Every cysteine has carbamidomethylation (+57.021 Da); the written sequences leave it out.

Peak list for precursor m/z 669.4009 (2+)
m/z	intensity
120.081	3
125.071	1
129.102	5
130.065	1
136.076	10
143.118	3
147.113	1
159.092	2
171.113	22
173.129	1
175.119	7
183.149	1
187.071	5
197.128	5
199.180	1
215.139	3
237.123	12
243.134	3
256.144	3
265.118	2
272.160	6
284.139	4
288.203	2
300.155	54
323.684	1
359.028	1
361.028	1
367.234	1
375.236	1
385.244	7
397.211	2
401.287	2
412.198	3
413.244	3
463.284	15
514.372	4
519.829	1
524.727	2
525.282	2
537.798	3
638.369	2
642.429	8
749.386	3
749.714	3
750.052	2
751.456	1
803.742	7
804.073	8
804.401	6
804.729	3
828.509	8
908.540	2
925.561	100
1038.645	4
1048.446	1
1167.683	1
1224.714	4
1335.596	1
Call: LGEIPWQLLIR, probability 99%
Chemical formula: C64H104N16O15; Error: +0.4 ppm; Backbone bonds with an ion: 10 of 10
Interpreted peaks:
  143.118 a2
  159.092 Imm-W
  171.113 b2
  175.119 y1
  187.071 internal-GE
  215.139 internal-EI-CO
  243.134 internal-EI
  256.144 internal-PW-CO
  272.160 a3
  284.139 internal-PW
  288.203 y2
  300.155 b3
  385.244 a4
  397.211 internal-GEIP
  401.287 y3
  412.198 internal-PWQ
  413.244 b4
  463.284 y7²⁺
  514.372 y4
  519.829 y8²⁺
  525.282 internal-IPWQ
  638.369 internal-PWQLL
  642.429 y5
  828.509 y6
  908.540 y7-NH3
  925.561 y7
  1038.645 y8
  1167.683 y9
  1224.714 y10

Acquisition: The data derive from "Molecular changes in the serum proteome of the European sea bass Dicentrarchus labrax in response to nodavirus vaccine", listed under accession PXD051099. organism=Dicentrarchus labrax. Sample details: material: blood serum. The digest was prepared with trypsin. Spectra were acquired on Orbitrap Exploris 480.